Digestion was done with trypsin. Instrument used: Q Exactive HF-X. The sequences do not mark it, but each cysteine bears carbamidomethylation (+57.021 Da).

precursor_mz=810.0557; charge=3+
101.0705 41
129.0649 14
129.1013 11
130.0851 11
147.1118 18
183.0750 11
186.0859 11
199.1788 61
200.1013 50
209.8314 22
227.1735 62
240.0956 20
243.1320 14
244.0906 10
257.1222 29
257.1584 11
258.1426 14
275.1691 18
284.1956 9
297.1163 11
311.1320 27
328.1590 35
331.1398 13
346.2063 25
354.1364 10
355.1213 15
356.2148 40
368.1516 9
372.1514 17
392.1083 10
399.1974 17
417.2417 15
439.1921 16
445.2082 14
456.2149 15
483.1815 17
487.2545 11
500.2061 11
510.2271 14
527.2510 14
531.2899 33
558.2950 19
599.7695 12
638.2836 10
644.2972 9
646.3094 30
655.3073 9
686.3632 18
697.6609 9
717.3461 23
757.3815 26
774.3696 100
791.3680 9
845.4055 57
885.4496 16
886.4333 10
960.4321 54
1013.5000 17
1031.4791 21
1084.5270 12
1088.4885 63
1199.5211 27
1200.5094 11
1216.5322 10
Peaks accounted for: y1 = 147.1118, y2 = 275.1691, y3 = 346.2063, y4 = 417.2417, y5 = 531.2899, y6 = 646.3094, y7 = 717.3461, y8 = 774.3696, y9 = 845.4055, y10 = 960.4321, y12 = 1088.4885, b2 = 227.1735, b3 = 356.2148, b4 = 487.2545, b5 = 558.2950, b7 = 757.3815, b8 = 885.4496, b9 = 1013.5000, b10 = 1084.5270, y1-H2O = 129.1013, y1-NH3 = 130.0851, y2-H2O = 257.1584, y2-NH3 = 258.1426, y13-NH3 = 1199.5211, y13-H2O(2+) = 599.7695, a2 = 199.1788, internal GA = 129.0649, internal QG = 186.0859, internal AQ = 200.1013, internal LE = 243.1320, internal GAD = 244.0906, internal QQ = 257.1222, internal QAQ = 328.1590, internal MAQ = 331.1398, internal QGAD = 372.1514, internal AQAQ = 399.1974, internal LEMA = 445.2082, internal QAQQ = 456.2149, imm Q = 101.0705
First choice: LLEMAQAQQAQQGADAGADNAAQK 99%
PTMs: none | Formula: C98H162N32O38S | Observed mass: 2427.145 Da